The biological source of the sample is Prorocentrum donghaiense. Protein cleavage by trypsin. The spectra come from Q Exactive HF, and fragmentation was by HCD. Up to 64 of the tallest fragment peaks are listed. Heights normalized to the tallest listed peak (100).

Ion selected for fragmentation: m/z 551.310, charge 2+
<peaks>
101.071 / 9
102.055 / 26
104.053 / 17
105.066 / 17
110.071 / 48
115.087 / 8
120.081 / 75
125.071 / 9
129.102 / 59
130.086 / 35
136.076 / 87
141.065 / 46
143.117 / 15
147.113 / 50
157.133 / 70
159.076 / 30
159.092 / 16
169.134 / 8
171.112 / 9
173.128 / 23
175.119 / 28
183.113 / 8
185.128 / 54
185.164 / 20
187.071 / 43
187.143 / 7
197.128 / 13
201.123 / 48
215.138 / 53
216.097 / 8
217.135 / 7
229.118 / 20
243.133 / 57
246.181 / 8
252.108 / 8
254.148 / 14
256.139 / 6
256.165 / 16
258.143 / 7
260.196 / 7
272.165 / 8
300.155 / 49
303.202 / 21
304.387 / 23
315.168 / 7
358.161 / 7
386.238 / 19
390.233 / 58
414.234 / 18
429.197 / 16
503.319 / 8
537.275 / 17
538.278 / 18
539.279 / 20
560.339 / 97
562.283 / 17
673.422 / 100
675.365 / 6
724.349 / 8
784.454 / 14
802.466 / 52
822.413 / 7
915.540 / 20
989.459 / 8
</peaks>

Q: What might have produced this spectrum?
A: {"ADLELGISGVK": "near certain"}

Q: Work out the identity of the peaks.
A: 147.113 y1, 246.181 y2, 303.202 y3, 390.233 y4, 503.319 y5, 560.339 y6, 673.422 y7, 802.466 y8, 187.071 b2, 300.155 b3, 429.197 b4, 129.102 y1-H2O, 130.086 y1-NH3, 784.454 y8-H2O, 159.076 a2, 258.143 internal-GIS, 315.168 internal-GISG, 358.161 internal-DLE, 102.055 imm E